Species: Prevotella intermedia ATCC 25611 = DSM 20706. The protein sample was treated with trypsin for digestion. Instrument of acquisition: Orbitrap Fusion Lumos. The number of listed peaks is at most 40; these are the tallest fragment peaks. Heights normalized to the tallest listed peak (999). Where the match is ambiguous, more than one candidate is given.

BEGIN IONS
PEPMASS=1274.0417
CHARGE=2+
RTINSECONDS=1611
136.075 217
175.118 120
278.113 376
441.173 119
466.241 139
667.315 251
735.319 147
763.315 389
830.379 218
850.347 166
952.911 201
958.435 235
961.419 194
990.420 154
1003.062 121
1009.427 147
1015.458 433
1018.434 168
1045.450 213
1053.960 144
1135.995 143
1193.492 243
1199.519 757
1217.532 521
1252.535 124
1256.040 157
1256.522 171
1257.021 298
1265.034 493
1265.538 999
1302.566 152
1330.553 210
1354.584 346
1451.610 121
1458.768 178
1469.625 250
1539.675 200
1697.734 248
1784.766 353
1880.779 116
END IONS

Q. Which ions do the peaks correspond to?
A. imm Y 136.08, y1 175.12, b2 278.11, b3 441.17, y4 466.24, y7 667.32, a7 735.32, b7 763.32, y8 830.38, b8 850.35, y19-NH3²⁺ 952.91, y10 958.44, y19²⁺ 961.42, y21-H2O²⁺ 1009.43, y11 1015.46, y21²⁺ 1018.43, y22-NH3²⁺ 1045.45, y22²⁺ 1053.96, b12 1193.49, y12-H2O 1199.52, y12 1217.53, precursor-H2O²⁺ 1265.03, precursor-NH3²⁺ 1265.54, a13 1302.57, b13 1330.55, y13 1354.58, y14-NH3 1451.61, y15 1539.68, y17 1697.73, y18 1784.77, b18 1880.78

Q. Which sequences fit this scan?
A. YNYAGGHSGTANHW[Oxidation]GGAYGGSFGSR (0.90)